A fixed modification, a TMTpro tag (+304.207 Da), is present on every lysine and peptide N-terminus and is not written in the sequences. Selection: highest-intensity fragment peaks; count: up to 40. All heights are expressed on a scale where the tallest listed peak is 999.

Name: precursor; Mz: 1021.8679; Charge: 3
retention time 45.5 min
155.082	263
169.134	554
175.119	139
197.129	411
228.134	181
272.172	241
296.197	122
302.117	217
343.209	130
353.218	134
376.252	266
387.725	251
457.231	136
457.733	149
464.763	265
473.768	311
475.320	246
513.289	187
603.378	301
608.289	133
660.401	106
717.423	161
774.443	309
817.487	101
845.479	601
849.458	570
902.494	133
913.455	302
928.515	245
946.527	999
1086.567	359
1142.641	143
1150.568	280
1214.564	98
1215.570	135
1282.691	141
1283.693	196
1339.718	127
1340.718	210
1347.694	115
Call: AVQGGGATPVVGAVQGPVPGM[Oxidation]PPM[Oxidation]TQAPR (confidence 99%)
Theoretical neutral mass: 3062.5966 Da | Matched intensity: 76% | Backbone bonds with an ion: 14 of 28 | From protein: U1 small nuclear ribonucleoprotein A (SNRPA, P09012) | Location: 124-152 | Species: Homo sapiens | Residues whose order the peaks leave open: P9-V10, V11-V18, P19-M21, P22-Q26
Peak annotations:
int(GP) 155.08
int(PV-CO) 169.13
y1 175.12
int(PV) 197.13
int(VQ) 228.13
y2 272.17
int(PVV) 296.20
int(PGM[Oxidation]) 302.12
y3 343.21
int(PVVG) 353.22
b1 376.25
y8(2+) 457.23
y8(2+) M+1 457.73
b2 475.32
b3 603.38
b4 660.40
b5 717.42
b6 774.44
a7 817.49
b7 845.48
y8-CH4SO 849.46
y8 913.46
b8-H2O 928.52
b8 946.53
b10 1142.64
y11-CH4SO 1150.57
y11 1214.56
y11 M+1 1215.57

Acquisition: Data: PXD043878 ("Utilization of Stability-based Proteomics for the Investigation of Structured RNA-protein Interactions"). The sample was sourced from Homo sapiens. The sample: strain: LNCaP; material: nuclear lysate. Protein cleavage by trypsin. MS instrument: Orbitrap Exploris 480 | fragmentation: HCD.